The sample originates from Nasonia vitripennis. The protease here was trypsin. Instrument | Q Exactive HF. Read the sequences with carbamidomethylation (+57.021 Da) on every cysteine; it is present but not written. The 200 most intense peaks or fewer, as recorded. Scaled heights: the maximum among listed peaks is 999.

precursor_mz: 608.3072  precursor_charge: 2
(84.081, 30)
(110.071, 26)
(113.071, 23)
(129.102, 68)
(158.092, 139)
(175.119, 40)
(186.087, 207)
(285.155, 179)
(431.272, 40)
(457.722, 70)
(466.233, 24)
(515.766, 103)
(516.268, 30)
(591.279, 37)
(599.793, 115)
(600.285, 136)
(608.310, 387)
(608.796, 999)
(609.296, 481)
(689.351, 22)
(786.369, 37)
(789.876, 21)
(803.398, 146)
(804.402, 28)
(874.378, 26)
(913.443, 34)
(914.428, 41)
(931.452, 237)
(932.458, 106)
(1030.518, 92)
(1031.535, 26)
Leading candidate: NAVQNEEQRK
Probability correct: 99%
Could also be: -
Formula: C48H82N18O19; Monoisotopic mass: 1214.6004 Da; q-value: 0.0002
Assignments: 431.27 -> y3 | 689.35 -> y5 | 803.40 -> y6 | 931.45 -> y7 | 466.23 -> y7 2+ | 1030.52 -> y8 | 515.77 -> y8 2+ | 186.09 -> b2 | 285.16 -> b3 | 129.10 -> y1-H2O | 786.37 -> y6-NH3 | 913.44 -> y7-H2O | 914.43 -> y7-NH3 | 457.72 -> y7-NH3 2+ | 158.09 -> a2 | 599.79 -> p-NH3 2+ | 84.08 -> K-NH3 immonium | 516.27 -> y8 2+ isotope | 804.40 -> y6 isotope | 932.46 -> y7 isotope